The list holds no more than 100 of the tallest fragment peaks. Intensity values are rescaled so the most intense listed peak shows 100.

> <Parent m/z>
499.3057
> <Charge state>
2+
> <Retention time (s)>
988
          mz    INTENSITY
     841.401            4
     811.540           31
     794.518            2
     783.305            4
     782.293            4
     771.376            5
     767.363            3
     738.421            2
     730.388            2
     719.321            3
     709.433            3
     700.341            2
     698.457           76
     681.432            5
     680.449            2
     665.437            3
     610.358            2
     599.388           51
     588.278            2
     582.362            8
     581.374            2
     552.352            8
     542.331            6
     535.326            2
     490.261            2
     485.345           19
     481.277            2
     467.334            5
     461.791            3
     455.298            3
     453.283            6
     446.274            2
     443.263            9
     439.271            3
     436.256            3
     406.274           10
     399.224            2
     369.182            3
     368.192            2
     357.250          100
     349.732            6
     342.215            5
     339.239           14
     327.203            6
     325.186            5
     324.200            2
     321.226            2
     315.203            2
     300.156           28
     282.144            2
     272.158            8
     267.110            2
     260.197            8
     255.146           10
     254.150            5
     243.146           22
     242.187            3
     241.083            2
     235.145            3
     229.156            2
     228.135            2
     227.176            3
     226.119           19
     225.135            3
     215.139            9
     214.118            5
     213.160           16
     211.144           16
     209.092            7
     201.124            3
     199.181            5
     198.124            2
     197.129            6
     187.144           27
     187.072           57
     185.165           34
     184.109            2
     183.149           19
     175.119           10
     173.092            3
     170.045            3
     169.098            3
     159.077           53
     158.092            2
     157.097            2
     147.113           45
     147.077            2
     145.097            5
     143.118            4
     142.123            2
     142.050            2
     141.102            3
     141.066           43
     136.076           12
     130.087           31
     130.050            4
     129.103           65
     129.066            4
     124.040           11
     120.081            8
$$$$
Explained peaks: 357.250 = y3, 698.457 = y6, 129.103 = y1-H2O, 187.072 = b2, 159.077 = a2, 599.388 = y5, 147.113 = y1, 185.165 = internal IV-CO, 811.540 = y7, 130.087 = y1-NH3, 300.156 = b3, 243.146 = internal NK, 183.149 = internal PI-CO, 485.345 = y4, 211.144 = internal PI, 213.160 = internal IV, 339.239 = y3-H2O, 406.274 = y7++, 582.362 = y5-NH3, 260.197 = y2, 272.158 = a3, 349.732 = y6++, 453.283 = internal NKPI, 327.203 = internal IVN, 342.215 = internal VNK, 681.432 = y6-NH3, 214.118 = internal VN, 467.334 = y4-H2O, 461.791 = y8-H2O++, 455.298 = internal IVNK, 242.187 = y2-H2O, 399.224 = b4, 794.518 = y7-NH3, 738.421 = b7, 282.144 = b3-H2O
Suggested sequence: GEIVNKPIK - almost certain
Modified residues: none | Theoretical neutral mass: 996.5968 Da | Mass error: +0.1 ppm | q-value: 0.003 | Termini: one end was not made by the enzyme

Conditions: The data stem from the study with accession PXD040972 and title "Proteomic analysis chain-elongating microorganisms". Sample conditions: organism: Clostridium kluyveri-dominated enrichment culture; material: cell pellet; medium: mineral medium. Proteolysis: trypsin. Note that the data were acquired on Q Exactive with HCD fragmentation.